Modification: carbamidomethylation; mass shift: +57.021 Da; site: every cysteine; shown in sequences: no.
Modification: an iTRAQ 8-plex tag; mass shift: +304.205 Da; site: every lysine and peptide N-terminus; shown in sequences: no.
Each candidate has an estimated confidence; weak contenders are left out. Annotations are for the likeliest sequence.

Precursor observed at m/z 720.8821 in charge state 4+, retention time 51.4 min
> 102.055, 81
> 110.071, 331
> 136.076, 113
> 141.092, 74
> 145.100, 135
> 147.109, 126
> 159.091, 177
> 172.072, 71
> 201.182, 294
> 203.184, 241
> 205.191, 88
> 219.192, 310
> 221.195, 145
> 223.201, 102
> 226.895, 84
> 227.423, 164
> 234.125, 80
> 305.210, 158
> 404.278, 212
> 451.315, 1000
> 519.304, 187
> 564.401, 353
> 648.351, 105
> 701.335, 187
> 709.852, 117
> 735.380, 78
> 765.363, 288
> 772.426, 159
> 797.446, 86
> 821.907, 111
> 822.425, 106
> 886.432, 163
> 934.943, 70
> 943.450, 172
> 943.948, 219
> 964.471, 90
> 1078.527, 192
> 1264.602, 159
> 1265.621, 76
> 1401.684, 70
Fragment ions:
451.315 → y1 +K
564.401 → y2 +I
404.278 → b1 +V
519.304 → b2 +N(deam)
648.351 → b3 +E
735.380 → b4 +S
964.471 → b6 +TQ
1078.527 → b7 +N
1264.602 → b8 +W
1401.684 → b9 +H
701.335 → b9²⁺
765.363 → b10²⁺ +Q
821.907 → b11²⁺ +L
886.432 → b12²⁺ +E
943.450 → b13²⁺ +N
934.943 → b13-NH3²⁺
172.072 → int(GN)
102.055 → immonium E
110.071 → immonium H
159.091 → immonium W
305.210 → tag ion
943.948 → b13²⁺ 13C
Proposed peptides:
#1 VN(deam)ESTQNWHQLENIGNFIK (prob. 99%)
Molecular formula: C114[13C]14H198N34[15N]2O39 | Mass error: -1.2 ppm

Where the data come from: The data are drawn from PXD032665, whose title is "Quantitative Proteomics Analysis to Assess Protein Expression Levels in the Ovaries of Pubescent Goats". The sample originates from Capra hircus. Sample conditions: strain: Anhui white goat; material: ovary; itraq mix: prepubertal and pubertal ovaries. Digest: trypsin. Acquisition was done on Q Exactive HF.